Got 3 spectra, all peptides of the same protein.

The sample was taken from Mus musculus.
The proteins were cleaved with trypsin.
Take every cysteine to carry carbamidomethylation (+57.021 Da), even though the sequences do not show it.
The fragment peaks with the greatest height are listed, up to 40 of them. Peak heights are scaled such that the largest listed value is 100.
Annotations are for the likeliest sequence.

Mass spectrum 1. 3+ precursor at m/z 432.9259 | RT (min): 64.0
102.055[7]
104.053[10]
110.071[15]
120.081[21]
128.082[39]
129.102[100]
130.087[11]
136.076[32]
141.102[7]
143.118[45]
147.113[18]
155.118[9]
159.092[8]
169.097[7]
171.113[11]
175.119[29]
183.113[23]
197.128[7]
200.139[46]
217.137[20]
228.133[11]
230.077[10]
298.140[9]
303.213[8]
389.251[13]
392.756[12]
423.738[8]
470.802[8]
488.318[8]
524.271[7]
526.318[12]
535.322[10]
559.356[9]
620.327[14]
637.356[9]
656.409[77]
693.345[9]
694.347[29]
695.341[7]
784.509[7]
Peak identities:
Imm-E: 102.055
y1: 175.119
a2: 200.139
b2: 228.133
y3: 389.251
y7++: 392.756
y9++: 470.802
y4: 488.318
y10-H2O++: 526.318
y10++: 535.322
y5: 559.356
y6: 656.409
y7: 784.509
First choice: NLEGVKPAVLTR
Confidence: high, 99%
Also possible: none found

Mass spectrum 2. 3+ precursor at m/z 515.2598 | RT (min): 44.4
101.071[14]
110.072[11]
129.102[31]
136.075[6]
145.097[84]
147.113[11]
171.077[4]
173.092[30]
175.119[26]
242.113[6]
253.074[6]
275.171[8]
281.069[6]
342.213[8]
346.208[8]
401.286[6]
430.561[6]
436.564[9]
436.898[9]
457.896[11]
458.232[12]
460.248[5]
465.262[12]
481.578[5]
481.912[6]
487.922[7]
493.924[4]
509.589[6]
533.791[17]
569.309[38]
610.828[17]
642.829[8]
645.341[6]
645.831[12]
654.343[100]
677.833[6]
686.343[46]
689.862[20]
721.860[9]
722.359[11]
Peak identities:
Imm-H: 110.072
a2: 145.097
b2: 173.092
y1: 175.119
b3-H2O: 242.113
y3: 401.286
y11+++: 457.896
y11+++ 13C: 458.232
y7++: 465.262
y12+++: 481.578
y12+++ 13C: 481.912
parent-CH4SO+++: 493.924
parent-NH3+++: 509.589
y8++: 533.791
y9++: 569.309
y10-CH4SO++: 610.828
y10++: 642.829
y11-CH4SO++: 654.343
y11-NH3++: 677.833
y11++: 686.343
y12-CH4SO++: 689.862
y12++: 721.860
y12++ 13C: 722.359
First choice: TASM(ox)AHNREELLR
Confidence: high, 99%
Also possible: none found

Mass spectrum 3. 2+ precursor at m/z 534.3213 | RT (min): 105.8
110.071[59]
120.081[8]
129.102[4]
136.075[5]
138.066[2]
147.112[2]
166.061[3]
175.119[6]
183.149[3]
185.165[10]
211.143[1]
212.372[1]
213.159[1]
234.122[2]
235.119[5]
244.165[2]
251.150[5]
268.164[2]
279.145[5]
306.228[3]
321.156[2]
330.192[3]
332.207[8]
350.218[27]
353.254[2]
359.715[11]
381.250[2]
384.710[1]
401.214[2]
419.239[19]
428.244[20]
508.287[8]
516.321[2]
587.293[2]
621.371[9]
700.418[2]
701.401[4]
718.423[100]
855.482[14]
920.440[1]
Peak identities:
Imm-H: 110.071
Imm-Y: 136.075
y1: 175.119
internal PL-CO: 183.149
a2: 185.165
internal PL: 211.143
b2: 213.159
internal HP: 235.119
internal IH: 251.150
internal PLG: 268.164
y2-NH3: 321.156
b3-H2O: 332.207
b3: 350.218
y6++: 359.715
internal PLGL: 381.250
y7++: 428.244
y4: 508.287
y5: 621.371
y6-NH3: 701.401
y6: 718.423
y7: 855.482
First choice: VIHPLGLYR
Confidence: high, 99%
Also possible: none found

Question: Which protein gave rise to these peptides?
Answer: Band 3 anion transport protein (Slc4a1, P04919).

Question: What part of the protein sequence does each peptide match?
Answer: NLEGVKPAVLTR (183-194), TASMAHNREELLR (310-322), VIHPLGLYR (667-675).

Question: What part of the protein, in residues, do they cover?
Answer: The covered part amounts to 34 of 929 residues (4%).